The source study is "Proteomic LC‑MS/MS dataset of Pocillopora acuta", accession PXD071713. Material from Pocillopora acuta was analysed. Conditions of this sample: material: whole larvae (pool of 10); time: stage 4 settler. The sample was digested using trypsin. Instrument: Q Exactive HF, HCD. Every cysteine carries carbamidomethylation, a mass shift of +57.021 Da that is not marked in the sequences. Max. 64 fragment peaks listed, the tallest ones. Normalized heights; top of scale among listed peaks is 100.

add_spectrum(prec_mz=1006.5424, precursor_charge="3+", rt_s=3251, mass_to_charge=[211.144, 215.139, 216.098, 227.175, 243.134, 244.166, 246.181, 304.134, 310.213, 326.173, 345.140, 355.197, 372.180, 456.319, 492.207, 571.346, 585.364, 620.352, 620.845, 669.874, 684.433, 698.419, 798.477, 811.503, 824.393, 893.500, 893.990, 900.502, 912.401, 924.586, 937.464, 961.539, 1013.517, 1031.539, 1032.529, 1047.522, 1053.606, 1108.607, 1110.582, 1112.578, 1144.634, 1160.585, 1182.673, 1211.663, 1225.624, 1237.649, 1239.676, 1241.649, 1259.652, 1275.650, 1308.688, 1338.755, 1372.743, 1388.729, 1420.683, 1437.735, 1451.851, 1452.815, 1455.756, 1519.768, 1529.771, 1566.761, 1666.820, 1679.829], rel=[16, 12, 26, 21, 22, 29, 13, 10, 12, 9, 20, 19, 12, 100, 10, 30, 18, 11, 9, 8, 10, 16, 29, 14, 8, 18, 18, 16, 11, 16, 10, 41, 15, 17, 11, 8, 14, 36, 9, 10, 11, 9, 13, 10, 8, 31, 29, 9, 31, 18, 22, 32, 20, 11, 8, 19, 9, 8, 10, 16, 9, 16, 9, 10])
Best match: LIIDKDLLEEGVLEEAEFYNIDPLVK (strong)
Error: +5.2 ppm
Bonds covered: 19 of 25
Neutral mass: 3016.605 Da
Peak labels: 456.319 is y4; 961.539 is y8; 1108.607 is y9; 1338.755 is b12; 1237.649 is y10; 571.346 is y5; 1239.676 is b11; 798.477 is y7; 243.134 is int. LE; 1308.688 is y11; 227.175 is b2; 1437.735 is y12; 698.419 is b6; 924.586 is b8; 1566.761 is y13; 211.144 is int. PL; 1053.606 is b9; 811.503 is b7; 246.181 is y2; 1182.673 is b10; 310.213 is int. PLV; 372.180 is int. LEE; 215.139 is int. LE-CO; 620.352 is b11++; 684.433 is y6; 1679.829 is y14; 1451.851 is b13; 326.173 is int. IDP; 1110.582 is b19++; 1160.585 is y20++; 1047.522 is y18++; 1420.683 is y12-NH3; 669.874 is b12++